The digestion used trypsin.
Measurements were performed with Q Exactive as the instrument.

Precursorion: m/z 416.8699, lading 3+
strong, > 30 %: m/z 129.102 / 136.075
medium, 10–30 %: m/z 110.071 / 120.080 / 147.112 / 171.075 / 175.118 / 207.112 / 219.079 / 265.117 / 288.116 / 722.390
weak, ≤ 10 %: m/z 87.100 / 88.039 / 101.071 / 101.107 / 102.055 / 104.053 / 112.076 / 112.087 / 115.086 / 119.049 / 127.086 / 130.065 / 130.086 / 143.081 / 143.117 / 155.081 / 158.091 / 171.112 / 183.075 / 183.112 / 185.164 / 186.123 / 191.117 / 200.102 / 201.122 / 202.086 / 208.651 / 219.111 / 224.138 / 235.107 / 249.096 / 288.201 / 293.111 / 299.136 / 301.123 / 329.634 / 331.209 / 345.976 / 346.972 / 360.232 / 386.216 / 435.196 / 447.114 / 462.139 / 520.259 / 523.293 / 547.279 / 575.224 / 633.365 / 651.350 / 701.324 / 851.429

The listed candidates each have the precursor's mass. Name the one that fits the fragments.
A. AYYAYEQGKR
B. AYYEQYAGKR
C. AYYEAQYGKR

The answer is C. Count of matched b and y ions: 4 for A, 5 for B and 7 for C.

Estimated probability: 99%
Peak identities: 136.075 (immonium Y) | 175.118 (y1+) | 207.112 (a2+) | 722.390 (y6+) | 851.429 (y7+) | 523.293 (y4+) | 360.232 (y3+) | 102.055 (immonium E) | 651.350 (y5+) | 101.071 (immonium Q) | 235.107 (b2+) | 112.087 (immonium R-NH3) | 158.091 (y1-NH3+) | 101.107 (immonium K)